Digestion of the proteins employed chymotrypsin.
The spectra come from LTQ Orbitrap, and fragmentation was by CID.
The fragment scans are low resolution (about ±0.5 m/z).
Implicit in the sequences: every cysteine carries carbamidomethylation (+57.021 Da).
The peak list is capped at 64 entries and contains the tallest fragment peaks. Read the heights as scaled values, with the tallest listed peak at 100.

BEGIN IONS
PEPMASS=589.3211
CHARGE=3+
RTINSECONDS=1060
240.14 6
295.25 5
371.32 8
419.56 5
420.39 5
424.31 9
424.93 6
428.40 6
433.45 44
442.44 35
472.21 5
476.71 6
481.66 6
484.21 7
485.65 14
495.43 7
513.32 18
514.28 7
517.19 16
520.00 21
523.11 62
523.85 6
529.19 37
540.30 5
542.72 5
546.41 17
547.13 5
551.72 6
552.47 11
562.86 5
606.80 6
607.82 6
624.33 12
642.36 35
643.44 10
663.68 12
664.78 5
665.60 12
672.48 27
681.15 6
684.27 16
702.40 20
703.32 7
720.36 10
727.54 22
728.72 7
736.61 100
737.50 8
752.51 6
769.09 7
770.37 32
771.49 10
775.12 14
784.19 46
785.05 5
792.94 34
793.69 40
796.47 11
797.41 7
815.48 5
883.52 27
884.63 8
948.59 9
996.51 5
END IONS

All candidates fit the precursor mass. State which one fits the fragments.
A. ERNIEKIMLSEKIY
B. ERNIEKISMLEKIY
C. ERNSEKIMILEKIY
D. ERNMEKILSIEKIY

B

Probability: 99%
Interpreted peaks: y2 at 295.25, b7-H2O 2+ or y7-H2O 2+ at 433.45, y7 2+ or b7 2+ at 442.44, b4 at 513.32, b4 M+1 at 514.28, b13 3+ at 529.19, y13 3+ at 546.41, y4 at 552.47, y9 2+ at 562.86, b10 2+ at 607.82, b5-H2O at 624.33, b5 at 642.36, b5 M+1 at 643.44, b11 2+ at 672.48, y11 2+ at 684.27, b12-H2O 2+ at 727.54, b12 2+ at 736.61, b6-H2O at 752.51, b6 at 770.37, b6 M+1 at 771.49, b13-H2O 2+ at 784.19, b13 2+ at 792.94, y6 at 796.47, y6 M+1 at 797.41, y7 or b7 at 883.52, y8 at 996.51